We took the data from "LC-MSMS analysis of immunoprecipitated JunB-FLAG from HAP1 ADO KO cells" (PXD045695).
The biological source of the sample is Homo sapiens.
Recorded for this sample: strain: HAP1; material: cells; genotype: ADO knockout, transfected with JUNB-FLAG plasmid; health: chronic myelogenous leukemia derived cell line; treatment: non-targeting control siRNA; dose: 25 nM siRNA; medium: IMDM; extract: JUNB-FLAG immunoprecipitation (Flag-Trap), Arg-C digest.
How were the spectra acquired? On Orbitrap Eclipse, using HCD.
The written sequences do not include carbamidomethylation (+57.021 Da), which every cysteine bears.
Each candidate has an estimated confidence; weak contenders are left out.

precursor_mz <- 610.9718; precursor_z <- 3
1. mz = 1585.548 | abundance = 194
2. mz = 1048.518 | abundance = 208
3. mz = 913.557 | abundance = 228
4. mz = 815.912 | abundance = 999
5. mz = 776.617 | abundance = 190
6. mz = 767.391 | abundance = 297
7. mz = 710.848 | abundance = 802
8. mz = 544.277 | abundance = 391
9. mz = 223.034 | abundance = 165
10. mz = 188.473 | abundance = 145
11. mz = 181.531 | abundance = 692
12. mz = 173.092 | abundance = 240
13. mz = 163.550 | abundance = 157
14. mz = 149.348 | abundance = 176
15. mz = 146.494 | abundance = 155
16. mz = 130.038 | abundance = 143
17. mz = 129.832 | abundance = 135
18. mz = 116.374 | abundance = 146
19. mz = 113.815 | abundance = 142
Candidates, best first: {"AEPIAQRLEEGDEAFR": "60%"}
Peak identities: 173.092: a2 | 544.277: y14+++ | 710.848: y12++ | 767.391: y13++ | 815.912: y14++